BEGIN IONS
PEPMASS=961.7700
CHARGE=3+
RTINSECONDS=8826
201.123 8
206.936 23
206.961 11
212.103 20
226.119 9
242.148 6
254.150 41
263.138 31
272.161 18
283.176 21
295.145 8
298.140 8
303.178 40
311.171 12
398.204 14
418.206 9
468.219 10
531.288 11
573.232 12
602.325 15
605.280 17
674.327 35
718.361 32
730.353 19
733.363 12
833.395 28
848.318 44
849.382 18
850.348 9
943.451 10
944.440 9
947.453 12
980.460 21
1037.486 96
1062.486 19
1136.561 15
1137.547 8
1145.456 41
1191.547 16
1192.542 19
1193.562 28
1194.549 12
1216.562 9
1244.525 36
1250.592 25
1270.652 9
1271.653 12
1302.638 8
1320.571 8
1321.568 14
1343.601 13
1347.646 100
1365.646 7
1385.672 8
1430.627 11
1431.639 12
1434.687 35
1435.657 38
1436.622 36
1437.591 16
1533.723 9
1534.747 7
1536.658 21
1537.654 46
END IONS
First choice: [+42.0106]-MAAFDM[+15.9949]NDPEAVVSPGGVGFDINC[+57.0215]GVR
Reliability: fair
Other contenders: [+42.0106]-M[+15.9949]AAFDMNDPEAVVSPGGVGFDINC[+57.0215]GVR [speculative]
Protein match: RNA-splicing ligase RtcB homolog (RTCB, Q9Y3I0)
Fragment ions for the first candidate: 605.280: y5 | 718.361: y6 | 833.395: y7 | 980.460: y8 | 1037.486: y9 | 1136.561: y10 | 1193.562: y11 | 1250.592: y12 | 1347.646: y13 | 674.327: y13^2 | 1434.687: y14 | 1533.723: y15 | 1536.658: b14 | 212.103: int(PGG) | 298.140: int(PEA) | 311.171: int(PGGV)

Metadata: Derived from Homo sapiens. Sample conditions: strain: OVISE; material: cultured cells; genotype: ARID1A mutant with tet-inducible wild-type ARID1A; treatment: doxycycline (ARID1A induction); dose: 1 µg/ml; time: 96 h; medium: RPMI 1640 with 10% fetal calf serum. Fragment ions were generated by HCD.